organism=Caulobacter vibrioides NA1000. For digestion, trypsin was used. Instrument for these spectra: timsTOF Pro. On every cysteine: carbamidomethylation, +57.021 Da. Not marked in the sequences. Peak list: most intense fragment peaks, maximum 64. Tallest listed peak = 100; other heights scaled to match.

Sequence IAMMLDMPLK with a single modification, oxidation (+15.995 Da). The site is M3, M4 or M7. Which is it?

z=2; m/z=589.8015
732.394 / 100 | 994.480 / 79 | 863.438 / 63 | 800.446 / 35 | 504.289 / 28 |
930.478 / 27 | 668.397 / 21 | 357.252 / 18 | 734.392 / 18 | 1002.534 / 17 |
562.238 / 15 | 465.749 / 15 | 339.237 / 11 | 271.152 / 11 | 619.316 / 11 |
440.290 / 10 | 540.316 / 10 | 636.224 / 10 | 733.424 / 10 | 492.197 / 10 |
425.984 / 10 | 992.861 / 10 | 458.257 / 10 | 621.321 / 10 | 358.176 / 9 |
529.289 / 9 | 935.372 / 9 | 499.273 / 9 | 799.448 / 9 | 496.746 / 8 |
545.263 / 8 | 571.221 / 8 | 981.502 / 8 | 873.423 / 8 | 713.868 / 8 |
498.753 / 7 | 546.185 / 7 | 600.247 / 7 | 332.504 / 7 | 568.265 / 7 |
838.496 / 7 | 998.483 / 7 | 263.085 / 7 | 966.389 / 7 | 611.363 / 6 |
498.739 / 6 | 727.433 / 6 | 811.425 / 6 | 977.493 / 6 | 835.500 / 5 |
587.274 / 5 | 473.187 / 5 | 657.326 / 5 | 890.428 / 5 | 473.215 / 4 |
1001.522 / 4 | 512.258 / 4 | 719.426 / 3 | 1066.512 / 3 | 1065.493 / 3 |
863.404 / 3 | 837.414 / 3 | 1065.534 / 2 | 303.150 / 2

The evidence from y4 at 504.289, y5 at 619.316 and y6 at 732.394 fits M7 and not M4. Take y4 at 504.289, y6 at 732.394 and y7 at 863.438: this evidence fits M7 and not M3. It sits on M7: IAMMLDM(+15.99)PLK.

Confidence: confident, 99%
Ions assigned: 357.25 y3, 440.29 y4-CH4SO, 504.29 y4, 619.32 y5, 657.33 b6-H2O, 732.39 y6, 799.45 y7-CH4SO, 863.44 y7, 930.48 y8-CH4SO, 994.48 y8, 1001.52 y9-CH4SO, 1065.53 y9